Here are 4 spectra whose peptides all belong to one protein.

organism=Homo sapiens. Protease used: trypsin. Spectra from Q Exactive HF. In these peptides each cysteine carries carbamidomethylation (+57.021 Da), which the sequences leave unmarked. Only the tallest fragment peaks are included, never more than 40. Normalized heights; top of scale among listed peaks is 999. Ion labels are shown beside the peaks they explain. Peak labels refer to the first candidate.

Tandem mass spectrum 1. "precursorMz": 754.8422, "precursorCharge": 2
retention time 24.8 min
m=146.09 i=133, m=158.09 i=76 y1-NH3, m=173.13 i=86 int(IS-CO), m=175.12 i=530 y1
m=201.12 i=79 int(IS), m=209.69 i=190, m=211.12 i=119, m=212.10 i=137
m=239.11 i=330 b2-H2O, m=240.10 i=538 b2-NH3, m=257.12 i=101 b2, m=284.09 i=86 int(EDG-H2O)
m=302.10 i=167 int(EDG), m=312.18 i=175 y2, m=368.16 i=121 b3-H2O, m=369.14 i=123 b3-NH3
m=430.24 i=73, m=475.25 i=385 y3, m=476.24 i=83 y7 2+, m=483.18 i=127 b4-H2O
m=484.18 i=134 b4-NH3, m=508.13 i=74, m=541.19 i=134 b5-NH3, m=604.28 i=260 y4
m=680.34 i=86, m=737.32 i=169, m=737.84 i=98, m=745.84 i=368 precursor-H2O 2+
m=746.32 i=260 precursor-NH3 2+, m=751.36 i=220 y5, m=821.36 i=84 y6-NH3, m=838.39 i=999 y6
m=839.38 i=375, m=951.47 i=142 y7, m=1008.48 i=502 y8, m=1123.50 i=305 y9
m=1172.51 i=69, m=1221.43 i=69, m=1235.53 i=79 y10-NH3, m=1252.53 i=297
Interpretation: QQEDGISFEYHR
Certainty: 0.99

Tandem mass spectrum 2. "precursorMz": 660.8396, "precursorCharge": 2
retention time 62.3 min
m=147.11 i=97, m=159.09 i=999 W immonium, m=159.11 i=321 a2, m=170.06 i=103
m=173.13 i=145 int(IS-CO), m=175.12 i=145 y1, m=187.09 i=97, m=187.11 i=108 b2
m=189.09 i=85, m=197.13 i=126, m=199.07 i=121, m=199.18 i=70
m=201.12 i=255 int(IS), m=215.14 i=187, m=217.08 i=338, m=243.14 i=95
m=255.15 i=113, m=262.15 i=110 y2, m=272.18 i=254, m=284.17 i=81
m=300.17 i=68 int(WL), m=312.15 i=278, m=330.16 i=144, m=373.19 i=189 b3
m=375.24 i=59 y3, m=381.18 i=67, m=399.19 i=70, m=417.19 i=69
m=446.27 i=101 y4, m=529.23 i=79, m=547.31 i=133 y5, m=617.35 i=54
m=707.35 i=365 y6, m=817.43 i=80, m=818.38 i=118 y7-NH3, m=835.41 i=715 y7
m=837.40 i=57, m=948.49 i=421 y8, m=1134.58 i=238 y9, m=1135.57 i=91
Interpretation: SVWLQCTAISR
Certainty: 0.99

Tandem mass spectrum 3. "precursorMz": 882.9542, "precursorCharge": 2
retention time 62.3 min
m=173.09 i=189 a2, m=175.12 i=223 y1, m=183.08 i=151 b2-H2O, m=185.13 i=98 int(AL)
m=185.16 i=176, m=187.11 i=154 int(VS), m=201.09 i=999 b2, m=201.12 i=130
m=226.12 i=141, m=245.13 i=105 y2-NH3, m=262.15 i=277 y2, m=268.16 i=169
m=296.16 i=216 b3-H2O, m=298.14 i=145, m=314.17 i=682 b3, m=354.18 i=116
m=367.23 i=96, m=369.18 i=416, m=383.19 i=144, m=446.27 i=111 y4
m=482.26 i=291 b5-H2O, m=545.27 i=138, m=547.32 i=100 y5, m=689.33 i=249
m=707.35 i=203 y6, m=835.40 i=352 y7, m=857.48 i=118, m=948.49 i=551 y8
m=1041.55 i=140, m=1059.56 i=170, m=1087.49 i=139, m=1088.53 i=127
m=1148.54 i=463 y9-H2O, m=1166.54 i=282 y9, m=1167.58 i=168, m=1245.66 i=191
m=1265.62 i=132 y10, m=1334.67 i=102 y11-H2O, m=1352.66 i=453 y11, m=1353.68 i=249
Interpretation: EALVSVW[Dioxidation]LQCTAISR
Certainty: 0.90

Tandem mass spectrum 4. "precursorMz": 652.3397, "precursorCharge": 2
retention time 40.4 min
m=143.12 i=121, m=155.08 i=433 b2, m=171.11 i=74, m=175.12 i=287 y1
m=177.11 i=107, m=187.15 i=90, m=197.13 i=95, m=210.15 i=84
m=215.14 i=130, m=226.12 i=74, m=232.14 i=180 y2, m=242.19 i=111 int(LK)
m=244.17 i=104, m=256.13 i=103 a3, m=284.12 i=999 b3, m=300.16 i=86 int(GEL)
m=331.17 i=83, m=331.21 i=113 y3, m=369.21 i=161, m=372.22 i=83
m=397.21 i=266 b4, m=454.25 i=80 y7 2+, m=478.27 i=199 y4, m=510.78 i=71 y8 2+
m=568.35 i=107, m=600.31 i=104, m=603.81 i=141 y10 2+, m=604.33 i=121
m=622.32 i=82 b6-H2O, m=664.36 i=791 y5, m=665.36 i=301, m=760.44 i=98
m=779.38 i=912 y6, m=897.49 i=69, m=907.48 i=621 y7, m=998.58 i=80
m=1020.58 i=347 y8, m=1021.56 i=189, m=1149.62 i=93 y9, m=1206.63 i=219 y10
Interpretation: PGELKDWFVGR
Certainty: 0.99

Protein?
Carboxypeptidase E (CPE, P16870).

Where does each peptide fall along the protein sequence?
QQEDGISFEYHR (44-55), EALVSVWLQCTAISR (61-75), SVWLQCTAISR (65-75), PGELKDWFVGR (169-179).

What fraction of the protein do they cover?
In residues: 38 of 476, or 8%.